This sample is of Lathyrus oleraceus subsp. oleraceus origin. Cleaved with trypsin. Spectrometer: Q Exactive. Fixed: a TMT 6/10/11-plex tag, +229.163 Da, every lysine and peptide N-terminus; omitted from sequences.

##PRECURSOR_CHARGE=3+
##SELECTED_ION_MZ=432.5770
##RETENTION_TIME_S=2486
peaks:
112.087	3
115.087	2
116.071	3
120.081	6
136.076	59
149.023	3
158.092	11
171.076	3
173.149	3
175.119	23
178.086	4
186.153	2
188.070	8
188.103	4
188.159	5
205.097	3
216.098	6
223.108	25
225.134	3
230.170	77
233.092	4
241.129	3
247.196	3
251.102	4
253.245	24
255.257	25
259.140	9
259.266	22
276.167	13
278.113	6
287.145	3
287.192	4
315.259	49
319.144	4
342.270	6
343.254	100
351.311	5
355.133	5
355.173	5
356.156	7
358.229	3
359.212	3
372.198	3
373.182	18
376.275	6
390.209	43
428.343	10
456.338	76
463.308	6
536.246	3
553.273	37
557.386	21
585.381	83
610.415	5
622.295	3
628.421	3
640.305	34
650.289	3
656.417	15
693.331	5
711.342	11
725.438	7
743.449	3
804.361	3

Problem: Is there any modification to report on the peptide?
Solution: The answer is no.

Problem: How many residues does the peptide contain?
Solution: 9 residues.

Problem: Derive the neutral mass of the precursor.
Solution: 1294.709 Da, calculated as (m/z − 1.00728) × 3.

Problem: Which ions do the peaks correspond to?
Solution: 112.087: imm R-NH3 | 136.076: imm Y | 158.092: y1-NH3+ | 175.119: y1+ | 188.103: int NT-CO | 216.098: int NT | 223.108: int SY-CO | 230.170: cleaved tag | 233.092: int SY-H2O | 251.102: int SY | 259.140: y2-NH3+ | 276.167: y2+ | 278.113: int YN | 315.259: a1+ | 343.254: b1+ | 372.198: y3-H2O+ | 373.182: y3-NH3+ | 390.209: y3+ | 428.343: a2+ | 456.338: b2+ | 536.246: y4-NH3+ | 553.273: y4+ | 557.386: a3+ | 585.381: b3+ | 622.295: y5-H2O+ | 628.421: a4+ | 640.305: y5+ | 656.417: b4+ | 693.331: y6-H2O+ | 711.342: y6+ | 725.438: b5-H2O+ | 743.449: b5+

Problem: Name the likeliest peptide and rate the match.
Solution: {"ILEASYNTR": "99%"}

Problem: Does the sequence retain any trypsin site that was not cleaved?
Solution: The peptide contains none.

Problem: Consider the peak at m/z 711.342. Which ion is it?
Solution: m/z 711.342, ion y6+, the last 6 residues (ASYNTR), charge 1+.

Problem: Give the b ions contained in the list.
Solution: b1, b2, b3, b4 and b5.